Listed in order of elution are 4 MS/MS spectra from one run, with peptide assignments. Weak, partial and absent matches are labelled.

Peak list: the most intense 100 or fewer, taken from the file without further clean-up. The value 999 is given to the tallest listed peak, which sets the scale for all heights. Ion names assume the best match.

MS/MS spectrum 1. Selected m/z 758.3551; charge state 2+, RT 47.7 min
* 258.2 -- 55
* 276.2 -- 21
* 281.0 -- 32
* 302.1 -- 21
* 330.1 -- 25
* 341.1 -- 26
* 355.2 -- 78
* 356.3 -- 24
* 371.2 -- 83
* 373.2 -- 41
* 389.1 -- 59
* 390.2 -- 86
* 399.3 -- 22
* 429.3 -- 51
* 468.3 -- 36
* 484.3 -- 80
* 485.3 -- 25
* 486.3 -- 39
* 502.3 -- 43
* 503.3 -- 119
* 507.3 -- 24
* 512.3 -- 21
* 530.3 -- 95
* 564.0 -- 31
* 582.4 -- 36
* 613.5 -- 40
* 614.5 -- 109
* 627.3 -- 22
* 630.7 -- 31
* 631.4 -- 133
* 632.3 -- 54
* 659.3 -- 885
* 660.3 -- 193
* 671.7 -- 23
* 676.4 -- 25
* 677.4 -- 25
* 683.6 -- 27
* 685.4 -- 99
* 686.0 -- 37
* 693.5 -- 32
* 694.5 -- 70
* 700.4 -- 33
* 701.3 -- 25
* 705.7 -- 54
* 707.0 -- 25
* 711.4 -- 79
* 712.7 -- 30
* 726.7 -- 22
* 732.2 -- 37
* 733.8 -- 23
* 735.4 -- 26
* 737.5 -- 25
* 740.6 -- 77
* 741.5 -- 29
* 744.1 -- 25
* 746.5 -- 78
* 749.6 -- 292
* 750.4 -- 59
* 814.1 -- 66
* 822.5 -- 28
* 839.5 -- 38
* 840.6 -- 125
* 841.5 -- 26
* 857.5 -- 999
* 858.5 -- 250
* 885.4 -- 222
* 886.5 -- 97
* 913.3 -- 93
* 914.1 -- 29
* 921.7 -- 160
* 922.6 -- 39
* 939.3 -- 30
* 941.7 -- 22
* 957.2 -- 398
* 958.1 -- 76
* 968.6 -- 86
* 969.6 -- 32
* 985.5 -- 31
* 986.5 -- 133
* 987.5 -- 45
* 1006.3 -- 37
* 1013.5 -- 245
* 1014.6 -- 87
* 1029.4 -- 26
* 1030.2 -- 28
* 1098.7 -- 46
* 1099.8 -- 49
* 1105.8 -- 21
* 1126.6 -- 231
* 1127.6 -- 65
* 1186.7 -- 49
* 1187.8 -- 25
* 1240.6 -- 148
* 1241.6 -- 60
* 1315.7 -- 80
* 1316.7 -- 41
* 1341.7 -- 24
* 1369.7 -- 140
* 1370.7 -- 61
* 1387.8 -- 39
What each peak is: 276.2 is y2 | 390.2 is y3 | 503.3 is y4 | 631.4 is y5 | 857.5 is y7 | 986.5 is y8 | 1186.7 is y10 | 330.1 is b3 | 530.3 is b5 | 659.3 is b6 | 885.4 is b8 | 1013.5 is b9 | 1126.6 is b10 | 1240.6 is b11 | 1369.7 is b12 | 258.2 is y2-H2O | 373.2 is y3-NH3 | 486.3 is y4-NH3 | 613.5 is y5-H2O | 614.5 is y5-NH3 | 839.5 is y7-H2O | 840.6 is y7-NH3 | 968.6 is y8-H2O | 399.3 is b4-H2O | 512.3 is b5-H2O | 302.1 is a3 | 502.3 is a5 | 985.5 is a9 | 1341.7 is a12 | 749.6 is precursor-H2O 2+ | 632.3 is y5 iso1 | 660.3 is b6 iso1 | 841.5 is y7-NH3 iso1 | 858.5 is y7 iso1 | 886.5 is b8 iso1 | 969.6 is y8-H2O iso1 | 987.5 is y8 iso1 | 1014.6 is b9 iso1 | 1127.6 is b10 iso1 | 1187.8 is y10 iso1 | 1241.6 is b11 iso1 | 1370.7 is b12 iso1
Proposed peptide: M[Oxidation]AE[Dehydrated]SLEPEQLNEK
Estimated confidence: 75%
Next best: something unlisted (confidence 25%)

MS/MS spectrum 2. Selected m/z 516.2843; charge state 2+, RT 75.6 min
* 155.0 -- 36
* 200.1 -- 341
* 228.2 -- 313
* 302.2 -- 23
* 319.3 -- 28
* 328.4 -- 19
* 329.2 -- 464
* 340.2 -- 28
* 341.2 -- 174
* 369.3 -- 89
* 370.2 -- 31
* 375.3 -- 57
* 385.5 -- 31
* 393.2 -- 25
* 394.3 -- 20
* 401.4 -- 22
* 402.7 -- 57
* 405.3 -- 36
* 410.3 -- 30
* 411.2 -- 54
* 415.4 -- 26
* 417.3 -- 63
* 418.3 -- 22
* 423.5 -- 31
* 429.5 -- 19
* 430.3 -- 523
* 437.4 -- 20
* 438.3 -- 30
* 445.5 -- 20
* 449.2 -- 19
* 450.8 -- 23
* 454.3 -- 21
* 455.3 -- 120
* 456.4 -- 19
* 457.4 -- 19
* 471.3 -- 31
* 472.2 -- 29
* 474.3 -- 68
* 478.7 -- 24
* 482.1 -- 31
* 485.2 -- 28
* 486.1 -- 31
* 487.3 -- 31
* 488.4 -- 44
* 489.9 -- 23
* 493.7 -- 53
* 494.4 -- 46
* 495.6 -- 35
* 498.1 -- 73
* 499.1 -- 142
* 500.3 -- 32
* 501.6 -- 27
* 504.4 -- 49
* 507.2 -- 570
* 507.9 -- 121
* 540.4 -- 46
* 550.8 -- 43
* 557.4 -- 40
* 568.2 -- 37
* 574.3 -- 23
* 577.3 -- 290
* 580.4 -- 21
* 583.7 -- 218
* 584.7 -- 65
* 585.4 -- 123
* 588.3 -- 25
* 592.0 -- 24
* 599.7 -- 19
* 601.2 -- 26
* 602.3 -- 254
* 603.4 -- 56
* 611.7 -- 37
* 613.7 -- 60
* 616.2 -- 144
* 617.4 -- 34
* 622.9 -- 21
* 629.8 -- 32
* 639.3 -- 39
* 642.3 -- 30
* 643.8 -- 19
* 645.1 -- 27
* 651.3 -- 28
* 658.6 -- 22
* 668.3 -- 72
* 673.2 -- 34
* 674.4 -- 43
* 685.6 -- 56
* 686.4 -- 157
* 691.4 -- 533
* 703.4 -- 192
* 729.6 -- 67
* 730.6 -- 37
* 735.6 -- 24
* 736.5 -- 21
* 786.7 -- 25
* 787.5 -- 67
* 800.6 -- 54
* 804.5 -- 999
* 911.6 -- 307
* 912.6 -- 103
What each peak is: 329.2 is y3 | 430.3 is y4 | 577.3 is y5 | 691.4 is y6 | 804.5 is y7 | 228.2 is b2 | 341.2 is b3 | 455.3 is b4 | 602.3 is b5 | 703.4 is b6 | 438.3 is b4-NH3 | 585.4 is b5-NH3 | 686.4 is b6-NH3 | 200.1 is a2 | 507.2 is precursor-H2O 2+ | 456.4 is b4 iso1 | 603.4 is b5 iso1
Proposed peptide: [Carbamidomethyl]-GILNFTPGR
Estimated confidence: 65%
Next best: something unlisted (confidence 35%)

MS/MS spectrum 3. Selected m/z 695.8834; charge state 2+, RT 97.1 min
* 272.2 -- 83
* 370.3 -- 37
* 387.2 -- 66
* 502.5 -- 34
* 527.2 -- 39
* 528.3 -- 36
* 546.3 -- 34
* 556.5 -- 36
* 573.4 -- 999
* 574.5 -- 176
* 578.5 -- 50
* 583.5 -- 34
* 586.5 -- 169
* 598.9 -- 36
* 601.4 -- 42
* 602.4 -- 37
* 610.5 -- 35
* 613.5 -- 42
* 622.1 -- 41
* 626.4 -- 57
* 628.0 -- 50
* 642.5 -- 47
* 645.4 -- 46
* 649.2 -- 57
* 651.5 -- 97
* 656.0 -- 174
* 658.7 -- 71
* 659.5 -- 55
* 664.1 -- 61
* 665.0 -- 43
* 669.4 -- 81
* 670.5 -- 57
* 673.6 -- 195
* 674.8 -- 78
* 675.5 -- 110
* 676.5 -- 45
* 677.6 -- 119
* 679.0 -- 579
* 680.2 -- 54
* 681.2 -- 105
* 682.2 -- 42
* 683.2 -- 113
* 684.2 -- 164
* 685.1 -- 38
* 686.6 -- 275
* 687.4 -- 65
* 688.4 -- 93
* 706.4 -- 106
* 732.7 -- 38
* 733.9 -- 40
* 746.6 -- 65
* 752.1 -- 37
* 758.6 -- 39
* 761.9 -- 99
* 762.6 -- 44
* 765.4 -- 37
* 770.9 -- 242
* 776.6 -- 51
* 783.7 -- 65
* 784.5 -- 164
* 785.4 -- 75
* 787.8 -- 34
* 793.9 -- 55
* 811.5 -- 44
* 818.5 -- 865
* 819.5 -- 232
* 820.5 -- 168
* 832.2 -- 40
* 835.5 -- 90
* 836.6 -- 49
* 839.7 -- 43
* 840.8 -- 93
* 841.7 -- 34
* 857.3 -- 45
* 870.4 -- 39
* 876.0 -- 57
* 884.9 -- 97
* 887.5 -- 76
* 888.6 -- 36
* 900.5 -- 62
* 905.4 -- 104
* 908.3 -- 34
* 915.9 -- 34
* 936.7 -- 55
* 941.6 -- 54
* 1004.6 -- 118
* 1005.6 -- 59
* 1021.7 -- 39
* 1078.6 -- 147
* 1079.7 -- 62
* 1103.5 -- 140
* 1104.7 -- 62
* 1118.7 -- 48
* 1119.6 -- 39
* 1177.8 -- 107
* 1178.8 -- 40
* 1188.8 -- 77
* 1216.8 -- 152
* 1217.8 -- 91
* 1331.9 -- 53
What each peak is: 573.4 is y5 | 688.4 is y6 | 835.5 is y7 | 1021.7 is y8 | 1078.6 is y9 | 1177.8 is y10 | 818.5 is b6 | 905.4 is b7 | 1004.6 is b8 | 1103.5 is b9 | 1216.8 is b10 | 887.5 is b7-H2O | 675.5 is a5 | 574.5 is y5 iso1 | 819.5 is b6 iso1 | 836.6 is y7 iso1 | 1005.6 is b8 iso1 | 1079.7 is y9 iso1 | 1104.7 is b9 iso1 | 1178.8 is y10 iso1 | 1217.8 is b10 iso1
Proposed peptide: [Carbamidomethyl]-RVGWFDSVVLR
Estimated confidence: 70%
Next best: something unlisted (confidence 30%)

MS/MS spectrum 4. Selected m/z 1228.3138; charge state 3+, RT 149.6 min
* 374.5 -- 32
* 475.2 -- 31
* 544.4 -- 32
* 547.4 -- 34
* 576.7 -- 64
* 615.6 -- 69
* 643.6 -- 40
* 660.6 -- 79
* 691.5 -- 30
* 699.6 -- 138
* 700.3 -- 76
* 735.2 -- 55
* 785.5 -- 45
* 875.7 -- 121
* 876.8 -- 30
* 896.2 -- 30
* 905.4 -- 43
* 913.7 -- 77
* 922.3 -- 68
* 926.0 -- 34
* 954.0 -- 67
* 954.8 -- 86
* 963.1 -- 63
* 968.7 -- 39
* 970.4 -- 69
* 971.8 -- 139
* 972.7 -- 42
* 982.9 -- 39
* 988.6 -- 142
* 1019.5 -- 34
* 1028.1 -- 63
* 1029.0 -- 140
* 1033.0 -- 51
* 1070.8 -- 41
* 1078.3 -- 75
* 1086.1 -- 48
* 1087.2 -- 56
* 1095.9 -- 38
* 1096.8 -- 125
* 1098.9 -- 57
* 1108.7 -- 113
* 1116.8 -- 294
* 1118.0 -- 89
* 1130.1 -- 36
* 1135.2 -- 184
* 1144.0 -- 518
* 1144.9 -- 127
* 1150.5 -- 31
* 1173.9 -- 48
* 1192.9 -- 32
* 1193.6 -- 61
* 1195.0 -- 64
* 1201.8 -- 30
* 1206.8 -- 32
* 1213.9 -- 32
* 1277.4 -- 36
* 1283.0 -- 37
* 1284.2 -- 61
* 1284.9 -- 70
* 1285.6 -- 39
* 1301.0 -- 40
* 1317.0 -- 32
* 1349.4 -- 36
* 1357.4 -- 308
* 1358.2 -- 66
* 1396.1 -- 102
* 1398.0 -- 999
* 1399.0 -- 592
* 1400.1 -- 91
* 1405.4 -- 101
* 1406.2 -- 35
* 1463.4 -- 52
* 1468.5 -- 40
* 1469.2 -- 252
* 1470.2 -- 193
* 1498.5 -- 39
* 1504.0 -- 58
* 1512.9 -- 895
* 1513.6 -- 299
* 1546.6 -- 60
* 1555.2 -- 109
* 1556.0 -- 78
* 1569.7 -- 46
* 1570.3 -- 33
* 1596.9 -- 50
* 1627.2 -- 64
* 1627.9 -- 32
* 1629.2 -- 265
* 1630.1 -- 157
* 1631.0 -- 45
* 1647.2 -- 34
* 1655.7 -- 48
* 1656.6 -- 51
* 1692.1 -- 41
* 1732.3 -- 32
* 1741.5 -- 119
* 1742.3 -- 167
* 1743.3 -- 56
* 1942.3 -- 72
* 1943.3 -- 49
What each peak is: no assignments
Proposed peptide: no peptide assigned

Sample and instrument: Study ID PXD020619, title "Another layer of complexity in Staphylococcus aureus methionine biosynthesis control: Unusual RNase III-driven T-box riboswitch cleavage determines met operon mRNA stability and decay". The sample was obtained from Staphylococcus aureus subsp. aureus str. Newman. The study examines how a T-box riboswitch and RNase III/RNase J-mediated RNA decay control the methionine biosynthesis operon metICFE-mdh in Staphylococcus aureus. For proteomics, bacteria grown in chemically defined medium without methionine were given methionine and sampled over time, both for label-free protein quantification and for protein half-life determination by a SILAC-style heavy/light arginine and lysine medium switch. Recorded for this sample: strain: Newman; material: cells; medium: chemically defined medium without methionine; treatment: methionine addition after methionine deprivation; dose: 10 mM methionine; time: 60 min after methionine addition; method: Orbitrap Elite, label-free. Digestion enzyme: trypsin. The fragments were produced by CID. Fragment tolerance: 0.5 m/z.